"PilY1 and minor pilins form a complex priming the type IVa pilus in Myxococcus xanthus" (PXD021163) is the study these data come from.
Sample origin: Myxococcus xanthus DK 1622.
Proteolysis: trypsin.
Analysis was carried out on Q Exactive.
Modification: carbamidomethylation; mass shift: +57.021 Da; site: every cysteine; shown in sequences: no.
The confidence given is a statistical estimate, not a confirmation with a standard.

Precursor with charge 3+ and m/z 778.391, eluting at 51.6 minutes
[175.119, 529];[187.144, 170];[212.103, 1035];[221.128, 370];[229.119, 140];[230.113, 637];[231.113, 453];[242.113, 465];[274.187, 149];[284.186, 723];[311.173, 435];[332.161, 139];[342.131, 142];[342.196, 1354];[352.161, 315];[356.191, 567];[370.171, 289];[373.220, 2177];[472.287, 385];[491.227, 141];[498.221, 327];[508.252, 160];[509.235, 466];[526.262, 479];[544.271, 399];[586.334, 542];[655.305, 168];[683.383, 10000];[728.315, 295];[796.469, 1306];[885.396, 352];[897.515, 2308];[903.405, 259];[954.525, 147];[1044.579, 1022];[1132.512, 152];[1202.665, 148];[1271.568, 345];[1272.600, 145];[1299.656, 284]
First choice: GTTQGVETELDGTFTLPNVPTR (near certain, 99%)
Molecular formula: C100H161N27O37
Intensity explained: 84%
Backbone bonds with an ion: 10 of 21
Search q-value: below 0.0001
Protein match: TonB-dependent receptor (MXAN_4746, Q1D365)
Species: Myxococcus xanthus
Measured neutral mass: 2332.151 Da
Stretches of unproven order: G1-V6, E7-E9, L10-T13, P20-T21
Fragment ions:
* 175.119 = y1
* 212.103 = int(PN)
* 229.119 = int(VE)
* 230.113 = int(TQ)
* 242.113 = b3-18
* 311.173 = int(PNV)
* 342.196 = y6^2
* 356.191 = y3-17
* 370.171 = b4-18
* 373.220 = y3
* 472.287 = y4
* 526.262 = b6-18
* 544.271 = b6
* 586.334 = y5
* 655.305 = b7-18
* 683.383 = y6
* 796.469 = y7
* 885.396 = b9-18
* 897.515 = y8
* 903.405 = b9
* 1044.579 = y9
* 1271.568 = b13-18